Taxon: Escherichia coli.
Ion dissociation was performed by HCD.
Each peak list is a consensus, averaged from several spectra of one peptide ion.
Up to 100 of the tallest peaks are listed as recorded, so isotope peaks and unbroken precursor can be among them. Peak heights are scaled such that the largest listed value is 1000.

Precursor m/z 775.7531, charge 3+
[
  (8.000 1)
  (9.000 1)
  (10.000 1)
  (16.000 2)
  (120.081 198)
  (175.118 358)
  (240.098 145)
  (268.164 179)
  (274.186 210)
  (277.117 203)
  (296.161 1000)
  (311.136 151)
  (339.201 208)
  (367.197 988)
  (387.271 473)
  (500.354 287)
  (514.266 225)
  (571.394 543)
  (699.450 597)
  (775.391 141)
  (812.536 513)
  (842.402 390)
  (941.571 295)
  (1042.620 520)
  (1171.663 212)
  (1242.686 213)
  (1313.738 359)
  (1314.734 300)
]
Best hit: E[Glu->pyro-Glu]ALAFEQAAVAAETELQALLVR
How sure: confident
Also possible: -
Intensity explained: 92%
Residues whose order the peaks leave open: E1-L3, E6-A8, A9-V10
Marked peaks:
175.118,y1+
274.186,y2+
387.271,y3+
500.354,y4+
571.394,y5+
699.450,y6+
812.536,y7+
941.571,y8+
1042.620,y9+
1171.663,y10+
1313.738,y12+
296.161,b3+
367.197,b4+
514.266,b5+
842.402,b8+
268.164,a3+
339.201,a4+
277.117,internal FE
120.081,Imm-F
1314.734,y12+ M+1